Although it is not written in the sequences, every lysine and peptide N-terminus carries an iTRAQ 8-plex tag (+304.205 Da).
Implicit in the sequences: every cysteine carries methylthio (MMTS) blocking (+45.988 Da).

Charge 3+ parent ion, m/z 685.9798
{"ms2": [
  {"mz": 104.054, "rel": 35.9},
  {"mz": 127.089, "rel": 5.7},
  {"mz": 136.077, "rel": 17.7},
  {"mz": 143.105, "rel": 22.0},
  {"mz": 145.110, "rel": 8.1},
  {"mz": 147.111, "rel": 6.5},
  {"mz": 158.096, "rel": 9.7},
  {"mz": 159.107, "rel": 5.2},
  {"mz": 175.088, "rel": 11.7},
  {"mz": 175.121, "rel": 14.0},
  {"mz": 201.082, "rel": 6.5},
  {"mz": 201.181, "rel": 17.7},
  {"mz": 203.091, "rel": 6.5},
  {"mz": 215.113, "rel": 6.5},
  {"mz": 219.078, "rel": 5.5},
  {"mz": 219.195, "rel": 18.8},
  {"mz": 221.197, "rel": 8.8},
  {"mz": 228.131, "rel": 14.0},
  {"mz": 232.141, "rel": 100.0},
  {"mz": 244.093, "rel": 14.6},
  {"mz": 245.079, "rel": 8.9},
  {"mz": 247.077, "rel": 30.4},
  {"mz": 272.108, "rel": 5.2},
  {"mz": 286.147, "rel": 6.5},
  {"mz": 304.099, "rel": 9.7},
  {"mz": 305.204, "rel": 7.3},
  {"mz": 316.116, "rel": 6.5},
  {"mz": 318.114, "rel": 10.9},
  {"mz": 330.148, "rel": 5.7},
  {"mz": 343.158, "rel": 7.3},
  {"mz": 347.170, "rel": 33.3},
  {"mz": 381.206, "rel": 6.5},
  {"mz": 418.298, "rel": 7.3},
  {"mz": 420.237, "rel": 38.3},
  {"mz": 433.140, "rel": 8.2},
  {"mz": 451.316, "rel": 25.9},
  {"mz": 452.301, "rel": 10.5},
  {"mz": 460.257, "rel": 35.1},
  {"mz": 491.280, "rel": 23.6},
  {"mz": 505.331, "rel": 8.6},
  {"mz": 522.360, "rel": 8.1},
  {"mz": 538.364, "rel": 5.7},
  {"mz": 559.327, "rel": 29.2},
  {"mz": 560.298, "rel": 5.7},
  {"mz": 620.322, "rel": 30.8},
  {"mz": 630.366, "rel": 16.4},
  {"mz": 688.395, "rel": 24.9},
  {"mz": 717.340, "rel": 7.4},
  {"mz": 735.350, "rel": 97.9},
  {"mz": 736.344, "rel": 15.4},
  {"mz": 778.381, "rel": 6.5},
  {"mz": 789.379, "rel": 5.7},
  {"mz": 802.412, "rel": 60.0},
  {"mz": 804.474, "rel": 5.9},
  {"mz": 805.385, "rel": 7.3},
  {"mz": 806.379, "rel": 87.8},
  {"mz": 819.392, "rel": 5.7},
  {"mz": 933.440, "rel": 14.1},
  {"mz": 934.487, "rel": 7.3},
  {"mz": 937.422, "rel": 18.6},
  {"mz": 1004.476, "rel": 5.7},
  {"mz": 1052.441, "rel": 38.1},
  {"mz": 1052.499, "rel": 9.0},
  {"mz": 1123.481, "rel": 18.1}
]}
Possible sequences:
* DAEDAMDAMDGAVLDGR (0.99)
Modifications: only the fixed ones | Formula: C75[13C]7H134N23[15N]O33S2 | Monoisotopic mass: 2054.9192 Da | Precursor error: -0.8 ppm | Backbone bonds with an ion: 15 of 16 | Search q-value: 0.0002 | Protein's organism: Homo sapiens | Neutral mass: 2054.918 Da
Peak assignments: 175.121 (y(1)), 232.141 (y(2)), 347.170 (y(3)), 460.257 (y(4)), 559.327 (y(5)), 630.366 (y(6)), 802.412 (y(8)), 933.440 (y(9)), 1004.476 (y(10)), 420.237 (b(1)), 491.280 (b(2)), 620.322 (b(3)), 735.350 (b(4)), 806.379 (b(5)), 937.422 (b(6)), 1052.441 (b(7)), 1123.481 (b(8)), 215.113 (y(2)-17), 717.340 (b(4)-18), 244.093 (internal DGA), 245.079 (internal ED), 247.077 (internal MD), 304.099 (internal MDG), 316.116 (internal AED), 318.114 (internal DAM), 433.140 (internal DAMD), 104.054 (imm(M))

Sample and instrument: The analysed material came from Homo sapiens. Sample details: strain: Calu-3; material: cells. Proteins were subjected to digestion with trypsin. Which instrument? TripleTOF 5600.